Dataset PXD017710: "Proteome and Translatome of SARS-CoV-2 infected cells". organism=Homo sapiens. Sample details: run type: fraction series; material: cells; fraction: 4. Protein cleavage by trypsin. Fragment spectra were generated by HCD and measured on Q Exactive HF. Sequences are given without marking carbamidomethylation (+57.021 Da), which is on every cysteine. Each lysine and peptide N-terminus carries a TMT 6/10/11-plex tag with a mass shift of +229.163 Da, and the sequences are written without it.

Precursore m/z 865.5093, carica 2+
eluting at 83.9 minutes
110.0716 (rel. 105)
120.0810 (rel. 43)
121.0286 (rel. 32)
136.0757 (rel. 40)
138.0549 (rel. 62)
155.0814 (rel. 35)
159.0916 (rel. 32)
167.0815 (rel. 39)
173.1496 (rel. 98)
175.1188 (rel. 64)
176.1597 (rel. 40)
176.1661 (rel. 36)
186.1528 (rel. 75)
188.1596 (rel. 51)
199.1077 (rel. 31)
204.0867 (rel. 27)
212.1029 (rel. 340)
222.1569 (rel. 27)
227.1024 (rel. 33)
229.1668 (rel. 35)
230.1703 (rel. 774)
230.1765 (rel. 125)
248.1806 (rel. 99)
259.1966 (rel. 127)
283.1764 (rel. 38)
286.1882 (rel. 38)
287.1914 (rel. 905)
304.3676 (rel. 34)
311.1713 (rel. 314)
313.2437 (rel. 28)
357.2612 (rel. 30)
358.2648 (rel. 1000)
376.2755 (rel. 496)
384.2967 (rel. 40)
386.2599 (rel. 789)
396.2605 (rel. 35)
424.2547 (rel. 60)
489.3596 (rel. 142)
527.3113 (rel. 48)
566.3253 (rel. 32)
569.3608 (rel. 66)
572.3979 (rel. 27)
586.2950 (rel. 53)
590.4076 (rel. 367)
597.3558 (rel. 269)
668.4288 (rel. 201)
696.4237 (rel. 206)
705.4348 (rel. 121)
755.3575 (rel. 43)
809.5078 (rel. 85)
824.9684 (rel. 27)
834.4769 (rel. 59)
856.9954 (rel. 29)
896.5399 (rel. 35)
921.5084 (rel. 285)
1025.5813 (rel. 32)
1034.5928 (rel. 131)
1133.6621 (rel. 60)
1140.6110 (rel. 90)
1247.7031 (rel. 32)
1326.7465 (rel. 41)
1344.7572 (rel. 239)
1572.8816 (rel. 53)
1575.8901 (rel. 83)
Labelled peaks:
* 376.2755 = y1 +K
* 489.3596 = y2 +L
* 590.4076 = y3 +T
* 705.4348 = y4 +D
* 834.4769 = y5 +E
* 921.5084 = y6 +S
* 1034.5928 = y7 +I
* 1133.6621 = y8 +V
* 1247.7031 = y9 +N
* 1344.7572 = y10 +P
* 287.1914 = b1 +G
* 386.2599 = b2 +V
* 597.3558 = b4 +PN
* 696.4237 = b5 +V
* 809.5078 = b6 +I
* 896.5399 = b7 +S
* 1025.5813 = b8 +E
* 1140.6110 = b9 +D
* 572.3979 = y3-H2O
* 1326.7465 = y10-H2O
* 259.1966 = a1
* 358.2648 = a2
* 569.3608 = a4
* 668.4288 = a5
* 856.9954 = precursor-NH3++
* 212.1029 = internal PN
* 311.1713 = internal VPN
* 424.2547 = internal PNVI
* 230.1703 = tag ion
What it could be:
#1 GVPNVISEDTLK 0.99
PTMs: only the fixed ones | Elemental formula: C71[13C]8H134N16[15N]2O24 | Calculated monoisotopic mass: 1729.0027 Da | Precursor error: +0.8 ppm | Explained intensity: 81% | Bonds covered: 11 of 11 | From protein: FHF complex subunit HOOK interacting protein 2A (FHIP2A, Q5W0V3) | Organism: Homo sapiens | Order taken from the database: none